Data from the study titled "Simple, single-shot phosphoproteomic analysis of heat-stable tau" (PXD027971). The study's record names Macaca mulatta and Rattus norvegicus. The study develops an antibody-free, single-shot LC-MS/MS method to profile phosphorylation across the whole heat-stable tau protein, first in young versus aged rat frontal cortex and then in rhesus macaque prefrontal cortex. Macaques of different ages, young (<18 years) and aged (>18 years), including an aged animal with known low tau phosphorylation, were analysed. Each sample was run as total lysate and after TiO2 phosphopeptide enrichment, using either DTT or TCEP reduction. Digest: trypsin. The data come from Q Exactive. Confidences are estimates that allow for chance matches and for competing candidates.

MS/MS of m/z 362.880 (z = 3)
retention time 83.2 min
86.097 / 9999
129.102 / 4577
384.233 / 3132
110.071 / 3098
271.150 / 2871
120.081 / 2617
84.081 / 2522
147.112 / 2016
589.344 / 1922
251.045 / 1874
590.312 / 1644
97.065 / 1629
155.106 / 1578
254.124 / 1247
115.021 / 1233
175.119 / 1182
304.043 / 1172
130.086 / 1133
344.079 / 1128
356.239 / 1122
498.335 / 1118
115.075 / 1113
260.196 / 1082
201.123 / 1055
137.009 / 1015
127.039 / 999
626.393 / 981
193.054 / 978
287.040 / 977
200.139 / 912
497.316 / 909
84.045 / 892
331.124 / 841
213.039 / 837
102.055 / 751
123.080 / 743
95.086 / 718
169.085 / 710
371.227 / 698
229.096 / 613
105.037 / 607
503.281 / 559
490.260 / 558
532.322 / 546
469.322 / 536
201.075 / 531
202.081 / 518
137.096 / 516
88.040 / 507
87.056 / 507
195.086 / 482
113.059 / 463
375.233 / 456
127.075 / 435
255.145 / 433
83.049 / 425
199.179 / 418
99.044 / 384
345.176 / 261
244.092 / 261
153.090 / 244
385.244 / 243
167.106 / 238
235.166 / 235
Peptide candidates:
1. NRLLSNELK | 0.99
Mods: none; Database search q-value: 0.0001; Neutral mass: 1085.618 Da
Identified fragments: [(84.045, "immonium E-H2O"), (84.081, "immonium K-NH3"), (86.097, "immonium L/I"), (87.056, "a1"), (102.055, "immonium E"), (127.075, "b2-H2O 2+"), (129.102, "y1-H2O"), (130.086, "y1-NH3"), (147.112, "y1"), (254.124, "b2-NH3"), (260.196, "y2"), (271.150, "b2"), (331.124, "internal SNE"), (356.239, "a3"), (371.227, "y3-H2O"), (384.233, "b3"), (469.322, "a4"), (497.316, "b4"), (503.281, "y4"), (590.312, "y5")]